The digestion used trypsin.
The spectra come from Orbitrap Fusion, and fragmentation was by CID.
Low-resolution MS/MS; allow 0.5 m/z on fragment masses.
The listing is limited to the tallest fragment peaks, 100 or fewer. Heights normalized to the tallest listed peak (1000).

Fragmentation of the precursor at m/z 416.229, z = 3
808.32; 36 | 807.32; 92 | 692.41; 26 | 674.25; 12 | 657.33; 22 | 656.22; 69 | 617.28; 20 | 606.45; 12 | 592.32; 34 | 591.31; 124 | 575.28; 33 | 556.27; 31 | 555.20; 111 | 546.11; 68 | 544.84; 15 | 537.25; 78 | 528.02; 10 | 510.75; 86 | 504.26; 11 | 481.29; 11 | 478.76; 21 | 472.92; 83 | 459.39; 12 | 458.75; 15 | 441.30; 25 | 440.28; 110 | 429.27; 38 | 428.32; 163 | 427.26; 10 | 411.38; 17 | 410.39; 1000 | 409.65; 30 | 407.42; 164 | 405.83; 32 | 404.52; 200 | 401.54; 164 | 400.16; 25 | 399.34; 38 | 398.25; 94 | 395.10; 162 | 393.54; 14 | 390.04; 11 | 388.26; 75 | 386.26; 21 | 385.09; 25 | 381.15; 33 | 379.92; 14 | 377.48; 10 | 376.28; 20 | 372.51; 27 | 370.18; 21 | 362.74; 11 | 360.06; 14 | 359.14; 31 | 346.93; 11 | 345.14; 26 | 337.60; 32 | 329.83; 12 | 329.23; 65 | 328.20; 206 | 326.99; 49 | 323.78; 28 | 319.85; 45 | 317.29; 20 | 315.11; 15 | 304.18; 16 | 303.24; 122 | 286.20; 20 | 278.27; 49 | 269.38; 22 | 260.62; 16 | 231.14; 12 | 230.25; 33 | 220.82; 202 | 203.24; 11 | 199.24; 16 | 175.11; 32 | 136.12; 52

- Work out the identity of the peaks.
  175.11 y1 +R | 303.24 y2 +Q | 440.28 y3 +H | 220.82 y3^2 | 555.20 y4 +D | 278.27 y4^2 | 656.22 y5 +T | 428.32 b2 +[+229.1629]-VV | 591.31 b3 +Y | 692.41 b4 +T | 807.32 b5 +D | 404.52 b5^2 | 472.92 b6^2 +H | 395.10 b5-H2O^2 | 136.12 imm(Y) | 429.27 b2 M+1 | 441.30 y3 M+1 | 556.27 y4 M+1 | 592.32 b3 M+1 | 657.33 y5 M+1 | 808.32 b5 M+1

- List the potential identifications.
    [+229.1629]-VVYTDHQR (prob. 0.99)

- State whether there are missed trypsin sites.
  There are none.

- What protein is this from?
  Homeobox protein CDX-2 (CDX2, Q99626), residues 191 to 198; the same sequence is also encoded elsewhere (other genes: 2).